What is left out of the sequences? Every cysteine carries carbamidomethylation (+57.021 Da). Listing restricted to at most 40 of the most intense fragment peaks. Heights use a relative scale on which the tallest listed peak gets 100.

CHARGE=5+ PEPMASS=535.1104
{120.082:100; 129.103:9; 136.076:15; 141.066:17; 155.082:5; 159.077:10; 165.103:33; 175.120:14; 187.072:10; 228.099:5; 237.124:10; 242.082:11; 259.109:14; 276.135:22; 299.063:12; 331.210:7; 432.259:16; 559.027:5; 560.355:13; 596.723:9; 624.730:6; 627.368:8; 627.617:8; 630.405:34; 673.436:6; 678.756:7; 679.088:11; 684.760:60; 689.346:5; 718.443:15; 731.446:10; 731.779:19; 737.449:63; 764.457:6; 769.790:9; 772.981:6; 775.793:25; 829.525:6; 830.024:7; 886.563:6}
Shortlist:
#1 FQADGTYTLIIRLRHNVIKTGVR - confident, 99%
Modifications: none | Theoretical neutral mass: 2670.5082 Da | Species: Homo sapiens | Observed mass: 2670.516 Da | Residues the ladder does not order: F1-Q2, I10-V17, G21-V22
Fragment matches:
  175.120 y(1)
  331.210 y(3)
  432.259 y(4)
  560.355 y(5)
  673.436 y(6)
  559.027 y(14)(3+)
  596.723 y(15)(3+)
  630.405 y(16)(3+)
  684.760 y(17)(3+)
  718.443 y(18)(3+)
  737.449 y(19)(3+)
  775.793 y(20)(3+)
  276.135 b(2)
  772.981 y(13)-NH3(2+)
  829.525 y(14)-NH3(2+)
  259.109 b(2)-NH3
  141.066 internal GT-H2O
  159.077 internal GT
  187.072 internal AD
  120.082 immonium F
  136.076 immonium Y
  830.024 y(14)-NH3(2+) M+1

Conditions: The sample comes from Homo sapiens. For digestion, trypsin was used. The spectra were recorded with HCD fragmentation.